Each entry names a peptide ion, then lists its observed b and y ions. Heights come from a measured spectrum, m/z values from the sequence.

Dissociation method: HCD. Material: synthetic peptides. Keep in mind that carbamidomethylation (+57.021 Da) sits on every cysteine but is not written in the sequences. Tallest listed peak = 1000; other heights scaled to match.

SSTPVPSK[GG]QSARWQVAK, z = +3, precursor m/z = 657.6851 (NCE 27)
- <147.113, 20> <y1>
- <175.071, 30> <b2>
- <218.150, 20> <y2>
- <276.119, 10> <b3>
- <472.240, 10> <b5>
- <701.881, 30> <y11^2>
- <750.408, 1000> <y12^2>
- <799.942, 90> <y13^2>
- <848.468, 670> <y14^2>
- <898.992, 70> <y15^2>

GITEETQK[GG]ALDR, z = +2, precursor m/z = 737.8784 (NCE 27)
- <171.113, 200> <b2>
- <175.119, 230> <y1>
- <272.160, 220> <b3>
- <290.146, 280> <y2>
- <401.203, 90> <b4>
- <403.230, 290> <y3>
- <474.267, 580> <y4>
- <530.246, 90> <b5>
- <537.781, 90> <y8^2>
- <602.302, 180> <y9^2>
- <631.293, 90> <b6>
- <652.826, 1000> <y10^2>
- <709.368, 180> <y11^2>
- <716.405, 470> <y5>
- <759.352, 60> <b7>
- <844.464, 420> <y6>
- <945.511, 900> <y7>
- <1001.490, 130> <b8>
- <1072.527, 80> <b9>
- <1074.554, 620> <y8>
- <1185.611, 120> <b10>
- <1203.596, 370> <y9>
- <1300.638, 40> <b11>
- <1304.644, 310> <y10>

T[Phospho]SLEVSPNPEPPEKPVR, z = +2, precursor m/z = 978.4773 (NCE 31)
- <175.119, 60> <y1>
- <371.240, 160> <y3>
- <382.137, 30> <b3>
- <499.335, 110> <y4>
- <511.180, 20> <b4>
- <524.793, 140> <y9^2>
- <581.814, 20> <y10^2>
- <630.341, 290> <y11^2>
- <673.857, 310> <y12^2>
- <723.391, 70> <y13^2>
- <725.430, 60> <y6>
- <787.912, 100> <y14^2>
- <822.483, 1000> <y7>
- <844.454, 40> <y15^2>
- <887.970, 70> <y16^2>
- <951.526, 40> <y8>
- <1048.579, 550> <y9>
- <1162.621, 90> <y10>
- <1259.674, 920> <y11>
- <1346.706, 520> <y12>
- <1445.775, 140> <y13>
- <1574.817, 100> <y14>

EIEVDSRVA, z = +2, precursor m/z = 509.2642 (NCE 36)
- <189.123, 20> <y2>
- <243.134, 120> <b2>
- <345.224, 50> <y3>
- <372.177, 30> <b3>
- <432.257, 1000> <y4>
- <547.283, 710> <y5>
- <646.352, 400> <y6>
- <775.394, 700> <y7>
- <888.479, 20> <y8>

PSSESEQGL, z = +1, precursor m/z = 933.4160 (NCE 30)
- <132.102, 50> <y1>
- <185.092, 200> <b2>
- <189.123, 50> <y2>
- <272.124, 200> <b3>
- <317.182, 330> <y3>
- <401.167, 1000> <b4>
- <446.225, 30> <y4>
- <488.199, 480> <b5>
- <533.257, 110> <y5>
- <617.241, 740> <b6>
- <662.299, 40> <y6>
- <745.300, 750> <b7>
- <749.331, 60> <y7>
- <802.321, 180> <b8>
- <836.363, 40> <y8>

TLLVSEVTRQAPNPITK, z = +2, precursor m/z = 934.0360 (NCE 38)
- <147.113, 160> <y1>
- <215.139, 1000> <b2>
- <248.160, 340> <y2>
- <328.223, 430> <b3>
- <361.245, 20> <y3>
- <427.292, 60> <b4>
- <458.297, 260> <y4>
- <564.325, 20> <b10^2>
- <669.393, 80> <y6>
- <999.583, 100> <b9>
- <1125.637, 80> <y10>
- <1127.642, 80> <b10>
- <1198.679, 200> <b11>
- <1224.706, 40> <y11>
- <1353.749, 70> <y12>
- <1409.775, 370> <b13>
- <1440.781, 200> <y13>
- <1539.849, 110> <y14>
- <1652.933, 30> <y15>

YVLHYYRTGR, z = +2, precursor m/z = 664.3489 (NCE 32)
- <175.119, 600> <y1>
- <232.140, 50> <y2>
- <263.139, 780> <b2>
- <333.188, 220> <y3>
- <376.223, 60> <b3>
- <476.741, 760> <y7^2>
- <489.289, 50> <y4>
- <513.282, 250> <b4>
- <533.283, 1000> <y8^2>
- <582.817, 310> <y9^2>
- <652.353, 210> <y5>
- <676.345, 140> <b5>
- <815.416, 350> <y6>
- <952.475, 240> <y7>
- <995.510, 70> <b7>
- <1065.559, 100> <y8>
- <1153.579, 130> <b9>

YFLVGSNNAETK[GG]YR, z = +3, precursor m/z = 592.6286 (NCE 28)
- <175.119, 90> <y1>
- <311.139, 1000> <b2>
- <338.182, 220> <y2>
- <341.188, 20> <y4^2>
- <424.223, 380> <b3>
- <498.249, 20> <y7^2>
- <523.292, 70> <b4>
- <555.270, 80> <y8^2>
- <580.320, 270> <y3>
- <627.297, 570> <y10^2>
- <676.831, 630> <y11^2>
- <681.368, 620> <y4>
- <733.373, 640> <y12^2>
- <781.388, 30> <b7>
- <806.908, 100> <y13^2>
- <810.410, 720> <y5>
- <881.448, 330> <y6>
- <895.431, 40> <b8>
- <995.490, 160> <y7>
- <1109.533, 80> <y8>
- <1196.558, 40> <b11>
- <1253.587, 250> <y10>
- <1352.655, 20> <y11>

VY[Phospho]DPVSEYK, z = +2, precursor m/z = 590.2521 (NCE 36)
- <147.113, 280> <y1>
- <310.176, 570> <y2>
- <343.105, 500> <b2>
- <361.690, 20> <y6^2>
- <439.219, 110> <y3>
- <458.132, 660> <b3>
- <526.251, 640> <y4>
- <555.185, 110> <b4>
- <625.319, 90> <y5>
- <654.253, 60> <b5>
- <722.372, 1000> <y6>
- <741.286, 10> <b6>
- <837.399, 260> <y7>
- <870.328, 20> <b7>
- <1080.429, 220> <y8>

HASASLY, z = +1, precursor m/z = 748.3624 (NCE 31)
- <209.103, 1000> <b2>
- <295.165, 40> <y2>
- <296.135, 270> <b3>
- <367.172, 260> <b4>
- <454.204, 230> <b5>
- <567.289, 260> <b6>

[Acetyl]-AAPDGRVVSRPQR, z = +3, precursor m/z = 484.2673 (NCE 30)
- <175.119, 500> <y1>
- <185.092, 429> <b2>
- <322.185, 71> <y5^2>
- <371.720, 71> <y6^2>
- <400.230, 500> <y3>
- <421.254, 179> <y7^2>
- <526.286, 429> <b10^2>
- <527.815, 393> <y9^2>
- <585.329, 143> <y10^2>
- <633.855, 1000> <y11^2>
- <638.841, 464> <b12^2>
- <669.373, 143> <y12^2>